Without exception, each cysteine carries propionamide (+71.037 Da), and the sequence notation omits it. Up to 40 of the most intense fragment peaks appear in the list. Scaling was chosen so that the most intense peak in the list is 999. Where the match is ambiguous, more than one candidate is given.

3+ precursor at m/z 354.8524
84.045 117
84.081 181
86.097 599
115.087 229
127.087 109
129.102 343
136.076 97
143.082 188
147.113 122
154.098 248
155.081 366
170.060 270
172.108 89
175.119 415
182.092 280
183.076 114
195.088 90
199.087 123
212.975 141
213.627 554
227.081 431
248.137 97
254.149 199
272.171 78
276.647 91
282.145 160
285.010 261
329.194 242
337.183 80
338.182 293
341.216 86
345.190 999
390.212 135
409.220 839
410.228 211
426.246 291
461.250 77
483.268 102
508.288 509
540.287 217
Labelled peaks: 86.097 (Imm-L/I); 175.119 (y1); 195.088 (b2); 213.627 (y4++); 272.171 (y2); 329.194 (y3); 409.220 (y4-NH3); 426.246 (y4); 483.268 (y5); 540.287 (y6)
Proposed peptide: GHGASLGGPGPR (secure)
Modifications: none | Calculated monoisotopic mass: 1061.5366 Da | Mass error: -1.2 ppm | Bonds covered: 7 of 11 | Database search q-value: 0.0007 | From protein: Family with sequence similarity 241 member B (FAM241B, A0A3S5ZPV1) | Residues: 167-178 | Precursor neutral mass: 1061.535 Da | Order not shown by the fragments: G1-H2, G3-L6

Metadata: The analysed material came from Bos taurus. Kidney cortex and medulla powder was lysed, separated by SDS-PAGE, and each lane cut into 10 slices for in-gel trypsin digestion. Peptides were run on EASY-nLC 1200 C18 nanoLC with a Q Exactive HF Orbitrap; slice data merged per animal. Conditions of this sample: strain: German Holstein; material: kidney cortex and medulla; medium: total mixed ration, 15% crude protein. Digestion: trypsin. Run on Q Exactive HF.